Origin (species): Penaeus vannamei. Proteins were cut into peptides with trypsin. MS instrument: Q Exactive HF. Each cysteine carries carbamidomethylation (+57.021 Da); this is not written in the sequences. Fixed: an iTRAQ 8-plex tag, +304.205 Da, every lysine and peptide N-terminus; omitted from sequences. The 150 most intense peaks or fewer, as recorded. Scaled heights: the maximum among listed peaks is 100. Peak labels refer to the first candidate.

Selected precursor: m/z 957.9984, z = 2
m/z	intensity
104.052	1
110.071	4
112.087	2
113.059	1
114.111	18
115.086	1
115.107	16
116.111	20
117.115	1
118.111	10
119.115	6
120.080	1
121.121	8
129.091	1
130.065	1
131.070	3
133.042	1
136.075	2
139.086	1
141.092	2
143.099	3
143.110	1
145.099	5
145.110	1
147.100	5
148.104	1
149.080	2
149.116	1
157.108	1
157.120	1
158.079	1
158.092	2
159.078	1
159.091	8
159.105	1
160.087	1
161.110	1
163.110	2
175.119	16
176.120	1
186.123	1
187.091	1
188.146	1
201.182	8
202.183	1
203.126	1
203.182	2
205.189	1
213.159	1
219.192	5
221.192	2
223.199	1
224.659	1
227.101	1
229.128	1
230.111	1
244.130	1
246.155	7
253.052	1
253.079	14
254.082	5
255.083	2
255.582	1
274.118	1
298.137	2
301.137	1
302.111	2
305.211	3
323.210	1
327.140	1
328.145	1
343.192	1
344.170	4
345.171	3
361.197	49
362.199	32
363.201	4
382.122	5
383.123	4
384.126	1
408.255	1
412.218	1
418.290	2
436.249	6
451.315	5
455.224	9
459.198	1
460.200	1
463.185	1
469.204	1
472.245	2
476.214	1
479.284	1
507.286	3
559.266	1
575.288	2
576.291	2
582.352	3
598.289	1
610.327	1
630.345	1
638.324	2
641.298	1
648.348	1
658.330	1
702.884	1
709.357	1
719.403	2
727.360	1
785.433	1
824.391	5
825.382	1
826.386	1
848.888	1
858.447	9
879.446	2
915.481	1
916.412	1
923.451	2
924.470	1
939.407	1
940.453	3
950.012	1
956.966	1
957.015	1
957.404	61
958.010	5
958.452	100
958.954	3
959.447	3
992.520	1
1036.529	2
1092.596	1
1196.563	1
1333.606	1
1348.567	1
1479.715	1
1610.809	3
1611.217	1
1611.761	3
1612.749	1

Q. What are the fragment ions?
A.
ion	m/z
y1+	451.315
y2+	582.352
y3+	719.403
y4+	879.446
y5+	992.520
y10+	1479.715
b1+	436.249
b2+	507.286
b3+	638.324
b4+	709.357
b5+	824.391
b6+	923.451
b7+	1036.529
b8+	1196.563
b9+	1333.606
a1+	408.255
a2+	479.284
a3+	610.327
immonium M	104.052
immonium H	110.071
immonium C(cam)	133.042
tag ion	305.211
tag reporter	114.111
tag reporter	115.107
tag reporter	116.111
tag reporter	117.115
tag reporter	118.111
tag reporter	119.115
tag reporter	121.121

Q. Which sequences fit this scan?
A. MAMADVLCHMK [0.99]

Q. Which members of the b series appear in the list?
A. b1, b2, b3, b4, b5, b6, b7, b8 and b9.

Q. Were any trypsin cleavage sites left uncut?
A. There are none.